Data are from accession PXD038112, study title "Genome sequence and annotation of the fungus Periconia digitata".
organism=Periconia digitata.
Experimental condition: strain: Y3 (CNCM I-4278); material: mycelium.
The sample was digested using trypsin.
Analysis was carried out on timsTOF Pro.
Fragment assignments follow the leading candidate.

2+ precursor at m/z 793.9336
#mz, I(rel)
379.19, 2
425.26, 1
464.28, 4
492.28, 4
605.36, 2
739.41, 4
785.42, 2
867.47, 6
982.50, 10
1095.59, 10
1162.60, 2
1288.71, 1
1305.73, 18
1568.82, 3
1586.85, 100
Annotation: 425.26 (y3), 739.41 (y6), 867.47 (y7), 982.50 (y8), 1095.59 (y9), 1305.73 (y11), 379.19 (b4), 492.28 (b5), 605.36 (b6), 1162.60 (b11), 1288.71 (y11-17), 464.28 (a5), 785.42 (precursor-17^2), 1586.85 (precursor)
Best candidate: (pyro)-QGLPILDQSNLLHR
Conf.: 99%
Formula: C70H115N21O21; Calculated monoisotopic mass: 1585.8576 Da; Backbone bonds with an ion: 7 of 13; From protein: Translation initiation factor 5A-like N-terminal domain-containing protein (PDIGIT_LOCUS13997, A0A9W4UTE0); Residues: 470-483; Protein's organism: Periconia digitata; Neutral mass: 1585.853 Da; Stretches of unproven order: Q1-L3, S9-L11, L12-R14